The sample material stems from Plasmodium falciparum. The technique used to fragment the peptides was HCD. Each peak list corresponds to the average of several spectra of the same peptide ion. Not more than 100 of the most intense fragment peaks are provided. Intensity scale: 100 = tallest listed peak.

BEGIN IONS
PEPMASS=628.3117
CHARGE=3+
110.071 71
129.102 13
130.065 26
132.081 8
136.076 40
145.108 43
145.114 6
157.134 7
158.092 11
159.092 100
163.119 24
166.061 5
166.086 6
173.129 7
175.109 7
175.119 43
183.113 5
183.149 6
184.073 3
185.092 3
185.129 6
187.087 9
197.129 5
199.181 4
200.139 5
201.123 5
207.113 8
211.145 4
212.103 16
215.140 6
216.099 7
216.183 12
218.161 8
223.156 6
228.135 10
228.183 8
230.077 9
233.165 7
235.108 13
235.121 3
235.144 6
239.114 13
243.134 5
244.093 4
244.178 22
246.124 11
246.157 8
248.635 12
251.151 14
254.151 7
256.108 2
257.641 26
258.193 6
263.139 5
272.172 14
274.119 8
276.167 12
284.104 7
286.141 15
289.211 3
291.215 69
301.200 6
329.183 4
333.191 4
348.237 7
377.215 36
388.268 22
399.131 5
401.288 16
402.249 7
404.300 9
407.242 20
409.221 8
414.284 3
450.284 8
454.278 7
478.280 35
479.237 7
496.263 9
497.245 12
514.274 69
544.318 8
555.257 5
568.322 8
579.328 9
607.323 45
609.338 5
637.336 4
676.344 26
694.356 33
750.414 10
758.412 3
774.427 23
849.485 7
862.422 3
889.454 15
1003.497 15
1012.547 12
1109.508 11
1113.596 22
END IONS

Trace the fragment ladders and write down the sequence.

The precursor's neutral mass is 1881.913 Da, given m/z 628.3117 and charge 3+.

Here is the y series, read from the C-terminus and starting from water plus a proton (19.018):
y1 175.119: +156.101 = R
y2 276.167: +101.048 = T
y3 377.215: +101.048 = T
y4 514.274: +137.059 = H
y6 774.427: +260.153 = a mass that would fit F + L/I
y7 889.454: +115.027 = D
y8 1003.497: +114.043 = N
End of the y ladder to MH+: 879.42 = a gap, left open

b series, read from the N-terminus, starting from a proton (1.007):
b1 244.178: +243.171 = V with the terminal +144.10
b2 407.242: +163.064 = Y
b3 478.280: +71.038 = A
b4 607.323: +129.043 = E
b5 694.356: +87.033 = S
b 1109.508: +415.152 = a gap, left open

The complement of y 1003.497 lies 186.07 from b 694.356: W

Together the steps give [iTRAQ4plex]-VYAESWND(260.153 Da)HTTR, with each open stretch written as its mass.

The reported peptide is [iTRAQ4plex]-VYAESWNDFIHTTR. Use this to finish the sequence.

260.153: FI, 260.152 by calculation
Whole peptide: calculated 1881.913 Da, measured 1881.913.

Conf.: high
Fragment annotation: 110.07: immonium H, 136.08: immonium Y, 145.11: cleaved tag, 158.09: y1-NH3, 159.09: immonium W, 175.12: y1, 207.11: int(YA-CO), 216.18: a1, 223.16: int(IH-CO), 230.08: int(ND), 235.11: int(YA), 239.11: int(HT), 244.18: b1, 246.12: int(SW-CO), 248.64: y4-H2O++, 251.15: int(IH), 256.11: int(SW-H2O), 257.64: y4++, 274.12: int(SW), 276.17: y2, 377.22: y3, 407.24: b2, 450.28: a3, 478.28: b3, 496.26: y4-H2O, 497.25: y4-NH3, 514.27: y4, 579.33: a4, 607.32: b4, 676.34: b5-H2O, 694.36: b5, 774.43: y6, 862.42: b6-H2O, 889.45: y7, 1003.50: y8, 1109.51: b8